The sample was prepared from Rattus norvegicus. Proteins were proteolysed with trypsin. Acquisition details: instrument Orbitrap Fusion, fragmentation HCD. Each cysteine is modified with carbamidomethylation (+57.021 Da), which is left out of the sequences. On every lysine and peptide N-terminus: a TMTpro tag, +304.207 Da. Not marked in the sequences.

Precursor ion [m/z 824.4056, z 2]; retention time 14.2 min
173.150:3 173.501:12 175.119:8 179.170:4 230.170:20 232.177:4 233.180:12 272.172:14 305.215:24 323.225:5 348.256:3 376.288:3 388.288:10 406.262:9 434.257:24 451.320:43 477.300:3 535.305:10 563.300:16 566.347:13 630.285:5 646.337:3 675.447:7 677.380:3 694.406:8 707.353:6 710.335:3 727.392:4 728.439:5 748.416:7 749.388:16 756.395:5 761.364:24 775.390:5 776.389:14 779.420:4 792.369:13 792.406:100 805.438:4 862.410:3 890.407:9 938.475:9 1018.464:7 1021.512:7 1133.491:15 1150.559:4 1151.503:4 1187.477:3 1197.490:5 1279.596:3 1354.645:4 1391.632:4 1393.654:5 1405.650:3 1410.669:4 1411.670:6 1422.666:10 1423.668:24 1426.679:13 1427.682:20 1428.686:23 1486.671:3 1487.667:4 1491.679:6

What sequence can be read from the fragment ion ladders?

Precursor (2+) at m/z 824.4056: neutral mass 1646.797 Da.

y ladder (C-terminus first), start = water + proton (19.018):
y1 451.320: +432.302 = K(+304.21)
y2 566.347: +115.027 = D
y3 694.406: +128.059 = Q
y5 938.475: +244.069 = possibly D + E, or M(+15.99) + P
Gap between the last y ion and the whole peptide (MH+): 709.33 = residues not identified by this step

b ladder from the N-terminus, baseline proton = 1.007:
b1 434.257: +433.250 = E with the terminal +304.21
b2 563.300: +129.043 = E
b3 710.335: +147.035 = M(+15.99)
b 1197.490: +487.155 = residues not identified by this step
From the last b ion to the whole peptide (MH+, less water): 432.30 = K(+304.21)

These singly charged ions give only part of the sequence: EEM[Oxidation][gap 244.069]QDK.

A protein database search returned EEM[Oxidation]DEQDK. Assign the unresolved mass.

244.069 Da is DE, whose residues add up to 244.070.
Calculated mass 1646.795 Da; observed 1646.797 Da.

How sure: 0.99
Matched peaks:
- y(1), 451.320
- y(2), 566.347
- y(3), 694.406
- y(5), 938.475
- b(1), 434.257
- b(2), 563.300
- b(3), 710.335
- b(7), 1197.490
- y(3)-NH3, 677.380
- y(4)-H2O, 805.438
- y(6)-CH4SO, 1021.512
- y(7)-CH4SO, 1150.559
- b(3)-CH4SO, 646.337
- b(4)-CH4SO, 761.364
- b(5)-CH4SO, 890.407
- b(6)-CH4SO, 1018.464
- b(7)-CH4SO, 1133.491
- a(1), 406.262
- a(2), 535.305
- prec-CH4SO²⁺, 792.406
- tag ion, 305.215